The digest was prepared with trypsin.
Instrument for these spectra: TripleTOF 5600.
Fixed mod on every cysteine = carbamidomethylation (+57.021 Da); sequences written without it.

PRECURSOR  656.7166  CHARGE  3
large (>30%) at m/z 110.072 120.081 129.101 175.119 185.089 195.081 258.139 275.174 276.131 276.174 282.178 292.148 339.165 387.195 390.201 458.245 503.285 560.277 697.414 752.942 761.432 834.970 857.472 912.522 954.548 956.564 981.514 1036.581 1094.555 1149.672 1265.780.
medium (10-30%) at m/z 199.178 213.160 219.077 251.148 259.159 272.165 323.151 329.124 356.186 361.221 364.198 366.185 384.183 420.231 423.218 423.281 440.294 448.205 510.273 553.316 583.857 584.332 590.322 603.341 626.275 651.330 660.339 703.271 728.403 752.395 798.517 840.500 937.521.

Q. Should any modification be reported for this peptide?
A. No reportable modification.

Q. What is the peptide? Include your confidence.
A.
- VSLFQQVLVVQALRPDR - 0.99

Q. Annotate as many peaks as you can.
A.
175.12: y1
387.20: y3
954.55: y8
583.86: y10++
1265.78: y11
697.41: y12++
761.43: y13++
834.97: y14++
937.52: y8-NH3
1036.58: y9-NH3
1149.67: y10-NH3
752.94: y13-NH3++
282.18: b3-H2O
120.08: immonium F

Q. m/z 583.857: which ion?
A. That peak, m/z 583.857, is y10++: the last 10 residues (LVVQALRPDR), charge 2+.

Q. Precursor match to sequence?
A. theoretical_mz=656.7178; error=-1.9 ppm.

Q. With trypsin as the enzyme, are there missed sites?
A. There are none.